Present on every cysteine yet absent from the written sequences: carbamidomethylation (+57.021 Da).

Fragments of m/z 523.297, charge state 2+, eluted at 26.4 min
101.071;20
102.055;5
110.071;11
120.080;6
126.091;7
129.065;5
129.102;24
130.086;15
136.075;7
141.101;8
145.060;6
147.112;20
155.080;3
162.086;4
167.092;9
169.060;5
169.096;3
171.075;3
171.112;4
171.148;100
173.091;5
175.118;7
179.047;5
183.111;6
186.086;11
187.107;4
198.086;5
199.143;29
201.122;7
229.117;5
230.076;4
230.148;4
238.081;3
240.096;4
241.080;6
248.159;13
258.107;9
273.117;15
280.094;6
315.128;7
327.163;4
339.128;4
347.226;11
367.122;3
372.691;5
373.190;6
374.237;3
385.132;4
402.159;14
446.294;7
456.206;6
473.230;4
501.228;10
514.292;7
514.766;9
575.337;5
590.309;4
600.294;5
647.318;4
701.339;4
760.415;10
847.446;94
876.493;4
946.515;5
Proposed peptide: VVSGQEVVTK
Match confidence: 0.99
Runners-up: none
Molecular formula: C45H80N12O16
Calculated mass: 1044.5815 Da
Bond coverage: 8 of 9
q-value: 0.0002
Ions assigned: 171.148 (a2); 847.446 (y8); 199.143 (b2); 129.102 (y1-H2O); 147.112 (y1); 101.071 (Imm-Q); 273.117 (SGQ internal); 130.086 (y1-NH3); 402.159 (SGQE internal); 248.159 (y2); 186.086 (GQ internal); 347.226 (y3); 760.415 (y7); 258.107 (QE internal); 315.128 (GQE internal); 514.292 (parent-H2O²⁺); 446.294 (y4); 201.122 (VT internal); 183.111 (VT-H2O internal); 145.060 (SG internal); 575.337 (y5); 600.294 (b6); 102.055 (Imm-E); 229.117 (EV internal); 946.515 (y9); 187.107 (VS internal); 240.096 (QE-H2O internal); 230.148 (y2-H2O); 169.096 (VS-H2O internal)

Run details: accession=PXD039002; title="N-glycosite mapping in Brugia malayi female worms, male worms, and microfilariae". Sampled organism(s): Brugia malayi. The sample: material: microfilariae; time: microfilariae; treatment: PNGase F deglycosylation in 18O water; extract: total tryptic peptides (no enrichment). The peptides result from digestion with trypsin. Fragmentation by HCD; spectra measured on Q Exactive.